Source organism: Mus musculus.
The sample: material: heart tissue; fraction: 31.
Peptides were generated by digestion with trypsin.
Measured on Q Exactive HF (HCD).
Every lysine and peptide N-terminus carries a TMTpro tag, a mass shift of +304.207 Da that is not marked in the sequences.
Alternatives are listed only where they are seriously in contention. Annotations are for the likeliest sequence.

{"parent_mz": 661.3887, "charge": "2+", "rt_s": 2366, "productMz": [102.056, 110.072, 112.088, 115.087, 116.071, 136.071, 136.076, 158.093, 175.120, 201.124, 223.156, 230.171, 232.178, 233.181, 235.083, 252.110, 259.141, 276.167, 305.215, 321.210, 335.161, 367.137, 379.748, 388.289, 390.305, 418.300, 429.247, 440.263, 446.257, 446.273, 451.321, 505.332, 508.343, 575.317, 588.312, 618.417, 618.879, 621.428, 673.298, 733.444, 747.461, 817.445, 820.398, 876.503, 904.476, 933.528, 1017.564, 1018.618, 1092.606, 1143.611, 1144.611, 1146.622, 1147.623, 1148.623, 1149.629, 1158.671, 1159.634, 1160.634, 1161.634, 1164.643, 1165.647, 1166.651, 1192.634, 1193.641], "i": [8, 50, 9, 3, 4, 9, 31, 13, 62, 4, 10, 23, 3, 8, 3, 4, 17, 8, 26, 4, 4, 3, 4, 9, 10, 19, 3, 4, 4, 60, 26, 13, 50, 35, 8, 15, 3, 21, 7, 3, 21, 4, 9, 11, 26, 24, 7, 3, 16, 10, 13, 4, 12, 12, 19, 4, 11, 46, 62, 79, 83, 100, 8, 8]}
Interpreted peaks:
| m/z | ion |
|---|---|
| 175.12 | y1 +R |
| 276.17 | y2 +T |
| 446.27 | y4 +GL |
| 575.32 | y5 +E |
| 817.45 | y7 +LE |
| 904.48 | y8 +S |
| 418.30 | b1 +L |
| 505.33 | b2 +S |
| 618.42 | b3 +L |
| 747.46 | b4 +E |
| 876.50 | b5 +E |
| 933.53 | b6 +G |
| 158.09 | y1-NH3 |
| 259.14 | y2-NH3 |
| 429.25 | y4-NH3 |
| 390.31 | a1 |
| 102.06 | E immonium |
| 112.09 | R-NH3 immonium |
| 305.22 | whole tag |
Rank 1: LSLEEGLTR
Reliability: 99%
PTMs: only the fixed ones; Chemical formula: C51[13C]7H101N13[15N]2O19; Calculated mass: 1320.7574 Da; Error: +4.1 ppm; Matched intensity: 32%; Backbone bonds with an ion: 8 of 8; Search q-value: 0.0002; Residues whose order the peaks leave open: none